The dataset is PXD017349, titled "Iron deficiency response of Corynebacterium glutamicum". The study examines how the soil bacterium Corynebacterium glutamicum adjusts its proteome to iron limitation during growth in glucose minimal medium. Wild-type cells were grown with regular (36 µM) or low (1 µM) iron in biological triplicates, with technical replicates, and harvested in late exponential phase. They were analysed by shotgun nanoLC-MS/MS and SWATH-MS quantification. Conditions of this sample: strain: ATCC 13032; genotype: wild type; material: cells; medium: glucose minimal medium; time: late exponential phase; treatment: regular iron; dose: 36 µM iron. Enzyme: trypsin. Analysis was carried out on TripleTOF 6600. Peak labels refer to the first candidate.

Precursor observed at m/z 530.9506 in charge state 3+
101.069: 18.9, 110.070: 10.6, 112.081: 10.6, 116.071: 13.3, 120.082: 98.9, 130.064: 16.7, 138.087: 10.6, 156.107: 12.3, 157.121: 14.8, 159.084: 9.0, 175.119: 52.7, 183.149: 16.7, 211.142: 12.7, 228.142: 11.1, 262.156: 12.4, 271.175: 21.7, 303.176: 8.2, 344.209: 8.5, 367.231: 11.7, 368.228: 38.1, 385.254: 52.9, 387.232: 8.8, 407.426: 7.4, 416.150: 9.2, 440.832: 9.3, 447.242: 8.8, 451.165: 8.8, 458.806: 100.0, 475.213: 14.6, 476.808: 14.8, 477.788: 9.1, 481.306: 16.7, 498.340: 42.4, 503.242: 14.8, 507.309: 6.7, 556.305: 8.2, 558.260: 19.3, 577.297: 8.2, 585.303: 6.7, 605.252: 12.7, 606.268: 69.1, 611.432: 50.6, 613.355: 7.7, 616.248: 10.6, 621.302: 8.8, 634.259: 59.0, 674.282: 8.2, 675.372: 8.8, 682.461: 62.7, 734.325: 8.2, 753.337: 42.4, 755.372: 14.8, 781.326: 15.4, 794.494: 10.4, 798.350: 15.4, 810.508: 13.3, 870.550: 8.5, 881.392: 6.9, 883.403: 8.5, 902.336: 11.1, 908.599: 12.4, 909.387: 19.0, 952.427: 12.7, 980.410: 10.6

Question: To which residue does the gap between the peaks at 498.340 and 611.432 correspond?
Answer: Observed 113.092, residue mass 113.084, matched to leucine or isoleucine (L/I).

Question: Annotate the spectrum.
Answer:
101.069	immonium Q
120.082	immonium F
175.119	y1
183.149	int. LP-CO
211.142	int. LP
271.175	y2-NH3
368.228	y3-NH3
385.254	y3
481.306	y4-NH3
498.340	y4
606.268	a6
611.432	y5
616.248	b6-H2O
634.259	b6
682.461	y6
753.337	a7
781.326	b7
810.508	y7
881.392	a8
909.387	b8
952.427	a9
980.410	b9

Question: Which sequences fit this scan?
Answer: SGRDSMFQAILPLR
Confidence: confident, 99%